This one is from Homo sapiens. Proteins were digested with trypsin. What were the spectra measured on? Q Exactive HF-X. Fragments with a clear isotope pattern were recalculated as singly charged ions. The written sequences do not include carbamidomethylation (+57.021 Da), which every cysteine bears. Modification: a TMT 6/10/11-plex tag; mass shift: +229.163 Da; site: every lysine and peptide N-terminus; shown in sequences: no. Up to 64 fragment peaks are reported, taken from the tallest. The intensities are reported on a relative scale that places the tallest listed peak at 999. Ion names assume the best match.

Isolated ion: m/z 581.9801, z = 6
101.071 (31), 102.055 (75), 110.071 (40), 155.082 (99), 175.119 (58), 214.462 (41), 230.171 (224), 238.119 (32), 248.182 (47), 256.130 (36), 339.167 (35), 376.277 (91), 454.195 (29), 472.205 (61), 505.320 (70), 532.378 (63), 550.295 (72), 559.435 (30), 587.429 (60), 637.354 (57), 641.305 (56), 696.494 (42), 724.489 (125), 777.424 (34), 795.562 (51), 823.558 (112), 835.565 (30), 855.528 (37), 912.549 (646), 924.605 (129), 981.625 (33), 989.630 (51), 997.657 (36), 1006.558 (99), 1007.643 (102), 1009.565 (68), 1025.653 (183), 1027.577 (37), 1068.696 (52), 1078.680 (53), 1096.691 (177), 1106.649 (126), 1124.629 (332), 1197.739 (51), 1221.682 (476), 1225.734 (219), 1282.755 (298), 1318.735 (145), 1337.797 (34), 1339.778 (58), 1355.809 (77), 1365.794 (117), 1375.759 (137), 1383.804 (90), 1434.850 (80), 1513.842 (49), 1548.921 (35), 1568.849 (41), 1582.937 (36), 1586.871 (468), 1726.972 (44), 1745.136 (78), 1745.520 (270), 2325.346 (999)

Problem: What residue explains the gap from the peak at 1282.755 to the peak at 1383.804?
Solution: A difference of 101.049 is observed; it matches threonine (T), residue mass 101.048.

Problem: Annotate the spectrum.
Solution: 175.119 (y1 +R) | 532.378 (y2 +K) | 855.528 (y5 +PPE) | 912.549 (y6 +G) | 1027.577 (y7 +D) | 1124.629 (y8 +P) | 1221.682 (y9 +P) | 1318.735 (y10 +P) | 1375.759 (y11 +G) | 587.429 (b1 +K) | 724.489 (b2 +H) | 823.558 (b3 +V) | 924.605 (b4 +T) | 1025.653 (b5 +T) | 1096.691 (b6 +A) | 1225.734 (b7 +E) | 1282.755 (b8 +G) | 1383.804 (b9 +T) | 1009.565 (y7-18) | 1007.643 (b5-18) | 1078.680 (b6-18) | 1365.794 (b9-18) | 559.435 (a1) | 696.494 (a2) | 795.562 (a3) | 997.657 (a5) | 1068.696 (a6) | 1197.739 (a7) | 1355.809 (a9) | 155.082 (int. PG) | 238.119 (int. GTP-18) | 256.130 (int. GTP) | 472.205 (int. PGTTD) | 101.071 (imm. Q) | 102.055 (imm. E) | 110.071 (imm. H) | 230.171 (whole tag)

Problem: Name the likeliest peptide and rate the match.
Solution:
#1 KHVTTAEGTPGTTDQEGPPPDGPPEKR (prob. 99%)

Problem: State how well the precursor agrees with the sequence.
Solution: The m/z calculates to 581.9799, so the error is +0.3 ppm.

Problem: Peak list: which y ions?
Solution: y1, y2, y5, y6, y7, y8, y9, y10 and y11.

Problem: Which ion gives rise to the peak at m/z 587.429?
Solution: Ion: b1. m/z: 587.429. Corresponds to the first residue (K), charge 1+.